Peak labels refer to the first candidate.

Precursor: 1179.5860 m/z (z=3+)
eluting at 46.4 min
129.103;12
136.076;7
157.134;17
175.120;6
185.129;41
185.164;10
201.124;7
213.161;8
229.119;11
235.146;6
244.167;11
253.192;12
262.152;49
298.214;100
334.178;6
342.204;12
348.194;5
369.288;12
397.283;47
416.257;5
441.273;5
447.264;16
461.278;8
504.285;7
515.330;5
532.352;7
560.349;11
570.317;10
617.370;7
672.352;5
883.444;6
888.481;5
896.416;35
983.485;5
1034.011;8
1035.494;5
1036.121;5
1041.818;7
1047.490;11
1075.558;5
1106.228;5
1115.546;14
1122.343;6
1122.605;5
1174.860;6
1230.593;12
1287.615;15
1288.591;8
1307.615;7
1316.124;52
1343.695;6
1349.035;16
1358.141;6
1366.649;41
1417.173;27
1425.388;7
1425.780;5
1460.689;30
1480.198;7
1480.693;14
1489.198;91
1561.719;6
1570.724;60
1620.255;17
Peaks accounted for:
mz,ion
175.120,y1
262.152,y2
896.416,y8
883.444,y16^2
983.485,y18^2
1034.011,y19^2
1115.546,y20^2
1230.593,y22^2
1287.615,y23^2
1316.124,y24^2
1366.649,y25^2
1417.173,y26^2
1460.689,y27^2
1489.198,y28^2
1570.724,y29^2
1620.255,y30^2
185.129,b2
298.214,b3
397.283,b4
560.349,b5
617.370,b6
1307.615,y24-NH3^2
1358.141,y25-NH3^2
1480.198,y28-H2O^2
1561.719,y29-H2O^2
888.481,b9-H2O
157.134,a2
369.288,a4
532.352,a5
201.124,int. EV-CO
213.161,int. IV
229.119,int. EV
136.076,immonium Y
1480.693,y28-H2O^2 M+1
What it could be:
1) ALIVYGSTTGNTEYTAETIARELADAGYEVDSR: confident
PTMs: none; Calculated monoisotopic mass: 3535.6955 Da; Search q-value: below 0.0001; Species: Nitratidesulfovibrio vulgaris; Neutral mass: 3535.736 Da; Order taken from the database: A1-L2, T12-E13, A16-E17, T18-D25, A26-D31

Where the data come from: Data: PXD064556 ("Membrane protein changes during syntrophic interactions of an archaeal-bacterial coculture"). Species listed for the study: Nitratidesulfovibrio vulgaris str. Hildenborough and Methanococcus maripaludis S2. Experimental condition: material: whole cells; medium: CCMA medium, anaerobic, 37 °C; time: stationary phase. Proteolytic enzyme: trypsin. Acquisition: HCD on Orbitrap Exploris 480.